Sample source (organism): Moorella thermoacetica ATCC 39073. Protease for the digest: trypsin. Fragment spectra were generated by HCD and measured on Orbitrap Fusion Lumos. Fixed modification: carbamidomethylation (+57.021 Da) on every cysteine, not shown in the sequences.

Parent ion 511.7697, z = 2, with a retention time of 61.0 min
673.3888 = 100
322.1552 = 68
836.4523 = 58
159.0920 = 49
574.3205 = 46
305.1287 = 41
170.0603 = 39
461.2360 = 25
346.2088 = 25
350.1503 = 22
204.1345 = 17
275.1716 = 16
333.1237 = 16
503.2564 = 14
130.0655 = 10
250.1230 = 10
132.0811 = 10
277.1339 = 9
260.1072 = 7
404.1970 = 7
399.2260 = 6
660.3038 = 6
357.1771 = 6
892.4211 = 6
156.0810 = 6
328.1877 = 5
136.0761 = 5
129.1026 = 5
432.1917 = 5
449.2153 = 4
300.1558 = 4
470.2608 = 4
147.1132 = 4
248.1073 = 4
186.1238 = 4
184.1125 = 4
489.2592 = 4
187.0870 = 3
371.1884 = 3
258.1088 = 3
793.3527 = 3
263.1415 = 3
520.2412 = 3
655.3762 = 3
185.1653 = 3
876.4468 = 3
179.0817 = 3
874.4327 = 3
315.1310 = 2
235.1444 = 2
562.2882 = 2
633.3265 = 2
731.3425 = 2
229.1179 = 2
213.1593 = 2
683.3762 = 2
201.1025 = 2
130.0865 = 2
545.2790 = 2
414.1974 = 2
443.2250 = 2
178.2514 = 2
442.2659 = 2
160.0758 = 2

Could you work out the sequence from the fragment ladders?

Precursor at m/z 511.7697 and 2+, hence neutral mass 1021.525 Da.

y ions, from the C-terminus, starting at water plus a proton (19.018):
y1 147.1132: +128.0954 = K
y2 204.1345: +57.0213 = G
y3 275.1716: +71.0371 = A
y4 346.2088: +71.0372 = A
y5 461.2360: +115.0272 = D
y6 574.3205: +113.0845 = L/I
y7 673.3888: +99.0683 = V
y8 836.4523: +163.0635 = Y
Last y ion to whole peptide (MH+): 186.08 = W

Here is the b series, read from the N-terminus and starting from a proton (1.007):
b2 350.1503: +349.1430 = a gap, perhaps W + Y
b3 449.2153: +99.0650 = V

Match: WYVIDAAGK, calculated mass 1021.523 Da. Note that the steps do not separate L from I.

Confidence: 0.99
Peak identities: 147.11 y(1); 204.13 y(2); 275.17 y(3); 346.21 y(4); 461.24 y(5); 574.32 y(6); 673.39 y(7); 836.45 y(8); 350.15 b(2); 449.22 b(3); 129.10 y(1)-H2O; 130.09 y(1)-NH3; 186.12 y(2)-H2O; 443.23 y(5)-H2O; 655.38 y(7)-H2O; 322.16 a(2); 503.26 p-NH3^2+; 185.17 internal VI-CO; 213.16 internal VI; 229.12 internal ID; 235.14 internal YV-CO; 258.11 internal DAA; 263.14 internal YV; 300.16 internal IDA; 315.13 internal DAAG; 328.19 internal VID; 399.23 internal VIDA; 136.08 imm. Y; 159.09 imm. W